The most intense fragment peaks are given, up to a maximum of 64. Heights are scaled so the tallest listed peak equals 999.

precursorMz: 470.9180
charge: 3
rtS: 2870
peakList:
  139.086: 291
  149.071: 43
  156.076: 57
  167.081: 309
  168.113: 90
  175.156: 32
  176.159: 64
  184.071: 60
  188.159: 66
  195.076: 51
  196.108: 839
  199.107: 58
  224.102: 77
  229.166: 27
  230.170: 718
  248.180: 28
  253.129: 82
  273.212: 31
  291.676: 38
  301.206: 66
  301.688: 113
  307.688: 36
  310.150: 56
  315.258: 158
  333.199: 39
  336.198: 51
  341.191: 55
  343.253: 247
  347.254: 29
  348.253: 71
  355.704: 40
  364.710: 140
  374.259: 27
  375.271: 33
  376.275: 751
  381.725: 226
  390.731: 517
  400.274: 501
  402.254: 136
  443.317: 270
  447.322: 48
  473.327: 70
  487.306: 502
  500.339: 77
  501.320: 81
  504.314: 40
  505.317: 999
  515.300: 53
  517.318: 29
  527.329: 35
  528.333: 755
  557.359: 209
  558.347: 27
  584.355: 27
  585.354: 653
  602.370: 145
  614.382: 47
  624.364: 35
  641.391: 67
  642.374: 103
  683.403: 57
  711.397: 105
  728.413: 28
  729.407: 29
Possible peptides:
1) (tmt)-LGAGGGS(ph)PEK(tmt), probability 0.99
Formula: C52[13C]8H102N13[15N]2O21P
Cleavages seen: 8 of 9
Fragment assignments:
mz,ion
230.170,intact tag
301.688,y3++
315.258,a1+
336.198,y4-H3PO4++
343.253,b1+
364.710,y5-H3PO4++
376.275,y1+
400.274,b2+
443.317,a3+
487.306,y2-H2O+
500.339,a4+
505.317,y2+
528.333,b4+
557.359,a5+
584.355,y3-H2O+
585.354,b5+
602.370,y3+
614.382,a6+
624.364,b6-H2O+
642.374,b6+
711.397,b7-H3PO4+
728.413,y5-H3PO4+

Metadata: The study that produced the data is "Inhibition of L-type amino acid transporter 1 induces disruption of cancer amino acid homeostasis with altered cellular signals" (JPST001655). The sample was prepared from Homo sapiens. Tryptic phosphopeptides enriched by Fe(III)-IMAC, TMT 10-plex labeled, mixed, high pH C18 fractionated; nano LC-MS/MS on Q Exactive, MS2-based TMT quantitation. Recorded for this sample: material: biliary tract cancer cells; strain: KKU-100; time: 30 min; extract: Fe(III)-IMAC phosphopeptide enrichment. Proteolytic enzyme: trypsin. Instrument: Q Exactive.